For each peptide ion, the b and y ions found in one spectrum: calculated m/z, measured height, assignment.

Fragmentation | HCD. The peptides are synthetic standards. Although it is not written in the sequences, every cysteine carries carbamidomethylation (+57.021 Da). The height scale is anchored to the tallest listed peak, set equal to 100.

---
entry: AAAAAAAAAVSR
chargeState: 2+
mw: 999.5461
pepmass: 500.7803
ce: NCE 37
mz: [143.081,175.119,214.119,262.151,285.156,287.669,323.188,356.193,361.219,427.230,432.257,498.267,503.294,569.304,574.331,645.368,716.405,787.442,858.479,929.516]
intensity: [71,14,100,7,52,1,1,30,8,12,18,4,38,1,59,77,70,33,19,1]
label: ["b(2)+","y(1)+","b(3)+","y(2)+","b(4)+","y(6)++","y(7)++","b(5)+","y(3)+","b(6)+","y(4)+","b(7)+","y(5)+","b(8)+","y(6)+","y(7)+","y(8)+","y(9)+","y(10)+","y(11)+"]

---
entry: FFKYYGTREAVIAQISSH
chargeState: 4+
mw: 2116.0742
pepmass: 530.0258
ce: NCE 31
mz: [156.077,222.116,243.109,286.145,295.144,321.664,330.141,378.206,398.198,421.877,423.239,443.225,511.267,532.272,571.283,586.302,596.793,632.311,642.321,657.343,681.846,684.865,738.388,749.366,755.405,766.397,773.906,837.936,847.928,1054.553,1063.536,1263.616,1362.684,1546.805]
intensity: [93,6,40,6,15,4,86,1,3,3,5,74,1,2,19,10,6,59,27,2,100,1,30,3,2,1,11,4,1,3,1,4,7,1]
label: ["y(1)+","y(4)++","y(2)+","y(5)++","b(2)+","y(6)++","y(3)+","y(7)++","b(9)+++","b(10)+++","b(3)+","y(4)+","y(14)+++","b(8)++","y(5)+","b(4)+","b(9)++","b(10)++","y(6)+","y(17)+++","b(11)++","y(13)++","b(12)++","b(5)+","y(7)+","y(14)++","b(13)++","b(14)++","y(15)++","y(10)+","b(8)+","b(10)+","b(11)+","b(13)+"]

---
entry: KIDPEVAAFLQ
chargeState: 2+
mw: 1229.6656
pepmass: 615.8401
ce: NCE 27
mz: [147.076,242.186,260.160,357.213,377.211,407.229,412.729,478.266,486.263,542.805,549.303,583.309,648.372,682.377,753.414,824.451,874.467,971.520,1084.604]
intensity: [100,1,54,9,5,8,14,4,10,7,8,4,1,15,14,43,3,68,54]
label: ["y(1)+","b(2)+","y(2)+","b(3)+","b(7)++","y(3)+","b(8)++","y(4)+","b(9)++","b(10)++","y(5)+","b(5)+","y(6)+","b(6)+","b(7)+","b(8)+","y(8)+","b(9)+","b(10)+"]

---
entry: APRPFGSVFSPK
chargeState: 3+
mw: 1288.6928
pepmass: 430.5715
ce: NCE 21
mz: [147.113,163.103,169.097,211.629,239.637,244.166,285.163,289.171,313.674,325.198,331.198,332.687,357.190,361.198,406.724,422.251,478.266,480.259,483.258,523.775,561.309,569.319,577.334,609.835,626.341,664.366,713.373,721.388,812.441,868.456,959.510,965.509]
intensity: [2,1,3,1,12,25,4,12,14,4,20,5,20,2,8,1,100,3,3,1,22,10,26,86,24,12,36,14,9,1,1,1]
label: ["y(1)+","b(3)++","b(2)+","b(4)++","y(4)++","y(2)+","b(5)++","y(5)++","b(6)++","b(3)+","y(3)+","y(6)++","b(7)++","y(7)++","b(8)++","b(4)+","y(4)+","b(9)++","y(9)++","b(10)++","y(10)++","b(5)+","y(5)+","y(11)++","b(6)+","y(6)+","b(7)+","y(7)+","b(8)+","y(8)+","b(9)+","y(9)+"]

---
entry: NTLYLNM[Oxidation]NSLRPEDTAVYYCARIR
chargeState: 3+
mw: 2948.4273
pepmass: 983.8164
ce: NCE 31
mz: [175.119,216.098,288.203,329.182,492.245,501.253,550.787,636.830,675.372,694.343,807.391,838.435,885.441,974.975,1001.499,1173.060,1229.602,1272.652,1311.134,1336.668,1367.676,1613.774,1677.790]
intensity: [17,58,5,40,13,9,6,100,5,11,18,8,11,13,10,9,21,9,11,8,7,13,8]
label: ["y(1)+","b(2)+","y(2)+","b(3)+","b(4)+","y(7)++","y(8)++","y(10)++","y(5)+","y(11)++","y(13)++","y(6)+","y(14)++","b(17)++","y(7)+","y(19)++","y(20)++","y(10)+","y(21)++","b(11)+","y(22)++","y(13)+","b(14)+"]

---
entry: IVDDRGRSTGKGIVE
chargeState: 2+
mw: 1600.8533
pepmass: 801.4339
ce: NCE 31
mz: [213.160,247.129,580.331,593.320,599.315,621.831,637.844,678.373,695.358,727.907,812.437,1003.553]
intensity: [2,4,62,13,6,5,100,15,7,30,3,2]
label: ["b(2)+","y(2)+","y(11)++","b(11)++","b(5)+","b(12)++","y(12)++","b(13)++","y(13)++","b(14)++","b(7)+","y(10)+"]